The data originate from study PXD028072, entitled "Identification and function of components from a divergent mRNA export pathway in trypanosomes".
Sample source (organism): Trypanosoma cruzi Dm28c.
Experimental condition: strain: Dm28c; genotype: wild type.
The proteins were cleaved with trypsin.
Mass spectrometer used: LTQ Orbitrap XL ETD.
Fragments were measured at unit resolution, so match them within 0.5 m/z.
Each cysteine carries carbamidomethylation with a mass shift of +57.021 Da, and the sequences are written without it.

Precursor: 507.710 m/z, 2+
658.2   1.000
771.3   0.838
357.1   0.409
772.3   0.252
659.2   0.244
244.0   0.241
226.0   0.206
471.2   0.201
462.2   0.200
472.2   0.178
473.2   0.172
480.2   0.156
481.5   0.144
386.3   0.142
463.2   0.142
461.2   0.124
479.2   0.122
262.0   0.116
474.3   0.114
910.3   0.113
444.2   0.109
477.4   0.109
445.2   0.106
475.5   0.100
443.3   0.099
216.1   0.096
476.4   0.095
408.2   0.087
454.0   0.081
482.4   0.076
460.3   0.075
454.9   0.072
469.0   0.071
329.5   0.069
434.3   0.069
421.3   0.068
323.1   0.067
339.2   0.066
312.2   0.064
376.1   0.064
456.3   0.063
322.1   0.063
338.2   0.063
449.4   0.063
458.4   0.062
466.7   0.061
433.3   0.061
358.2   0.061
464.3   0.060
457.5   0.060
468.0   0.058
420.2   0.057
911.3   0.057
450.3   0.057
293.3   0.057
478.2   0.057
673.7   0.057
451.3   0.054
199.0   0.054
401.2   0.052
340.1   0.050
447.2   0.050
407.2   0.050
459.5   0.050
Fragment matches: 338.2 -> y2+, 658.2 -> y4+, 771.3 -> y5+, 386.3 -> y5++, 244.0 -> b2+, 357.1 -> b3+, 480.2 -> y3-H2O+, 226.0 -> b2-H2O+, 339.2 -> b3-H2O+, 216.1 -> a2+, 358.2 -> b3+ M+1, 772.3 -> y5+ M+1
Candidate sequences: {"NEICCYR": "90%"}
Mods: only the fixed ones; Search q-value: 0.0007; Protein: Vacuolar protein sorting-associated protein 13 VPS13 adaptor binding domain-containing protein (TCDM_08061, V5AT23); Protein positions: 12-18; Protein's organism: Trypanosoma cruzi; Precursor neutral mass: 1013.405 Da; Residues whose order the peaks leave open: N1-E2, Y6-R7